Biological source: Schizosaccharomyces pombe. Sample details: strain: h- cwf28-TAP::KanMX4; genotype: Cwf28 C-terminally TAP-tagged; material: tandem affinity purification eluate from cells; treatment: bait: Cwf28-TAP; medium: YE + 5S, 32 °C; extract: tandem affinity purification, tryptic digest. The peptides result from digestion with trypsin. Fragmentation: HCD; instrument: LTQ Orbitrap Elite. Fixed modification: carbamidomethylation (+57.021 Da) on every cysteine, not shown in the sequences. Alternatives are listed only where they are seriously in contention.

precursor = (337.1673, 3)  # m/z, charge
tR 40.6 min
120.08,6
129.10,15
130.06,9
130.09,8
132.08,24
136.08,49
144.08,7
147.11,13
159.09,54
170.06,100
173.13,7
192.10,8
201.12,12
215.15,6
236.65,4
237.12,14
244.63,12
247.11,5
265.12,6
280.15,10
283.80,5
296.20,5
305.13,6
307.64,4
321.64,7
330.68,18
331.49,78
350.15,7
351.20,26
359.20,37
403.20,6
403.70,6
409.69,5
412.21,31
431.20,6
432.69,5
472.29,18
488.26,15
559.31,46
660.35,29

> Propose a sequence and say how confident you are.
1. WYTAHGFK: 0.99

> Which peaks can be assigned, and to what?
147.11 y1
351.20 y3
488.26 y4
244.63 y4++
280.15 y5++
660.35 y6
330.68 y6++
412.21 y7++
350.15 b2
129.10 y1-H2O
130.09 y1-NH3
403.20 y7-H2O++
403.70 y7-NH3++
331.49 prec-NH3+++
237.12 int YT-CO
247.11 int YT-H2O
265.12 int YT
120.08 imm(F)
136.08 imm(Y)
159.09 imm(W)

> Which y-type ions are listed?
y1, y3, y4, y5, y6 and y7.

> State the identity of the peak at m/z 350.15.
m/z 350.15 corresponds to b2, i.e. the first 2 residues (WY), charge 1+.

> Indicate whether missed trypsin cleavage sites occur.
No missed cleavages.